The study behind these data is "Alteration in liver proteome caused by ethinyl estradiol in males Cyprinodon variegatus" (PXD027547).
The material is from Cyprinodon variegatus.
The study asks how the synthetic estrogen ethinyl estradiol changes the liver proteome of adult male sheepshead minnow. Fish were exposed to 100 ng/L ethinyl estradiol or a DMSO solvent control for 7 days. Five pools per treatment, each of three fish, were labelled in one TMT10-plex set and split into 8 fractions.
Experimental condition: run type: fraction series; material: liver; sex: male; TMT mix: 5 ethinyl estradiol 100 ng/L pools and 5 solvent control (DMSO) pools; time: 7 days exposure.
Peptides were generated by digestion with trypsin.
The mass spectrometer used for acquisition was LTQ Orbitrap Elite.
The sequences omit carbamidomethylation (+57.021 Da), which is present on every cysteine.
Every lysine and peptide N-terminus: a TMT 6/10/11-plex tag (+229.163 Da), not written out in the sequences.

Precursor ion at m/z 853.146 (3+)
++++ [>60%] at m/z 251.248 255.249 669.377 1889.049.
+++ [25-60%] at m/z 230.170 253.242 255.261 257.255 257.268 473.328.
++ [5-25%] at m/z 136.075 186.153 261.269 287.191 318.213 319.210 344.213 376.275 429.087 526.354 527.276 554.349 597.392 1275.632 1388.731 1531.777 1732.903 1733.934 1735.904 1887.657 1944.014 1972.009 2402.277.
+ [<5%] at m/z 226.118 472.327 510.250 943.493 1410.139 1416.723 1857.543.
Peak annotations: 376.28 -> y1 +K | 473.33 -> y2 +P | 1889.05 -> y14 | 287.19 -> b1 +G | 344.21 -> b2 +G | 554.35 -> b4 +PL | 669.38 -> b5 +D | 1972.01 -> b16 | 526.35 -> a4 | 1944.01 -> a16 | 527.28 -> internal-PCLR | 136.08 -> imm Y | 230.17 -> intact tag
Call: GGPLDPCLRPQVTTYSIPK [strong]
Chemical formula: C109[13C]8H191N27[15N]2O32S | Calculated monoisotopic mass: 2556.4140 Da | Bond coverage: 7 of 18 | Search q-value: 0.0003 | Observed mass: 2556.416 Da | Order not shown by the fragments: P3-L4, P6-S16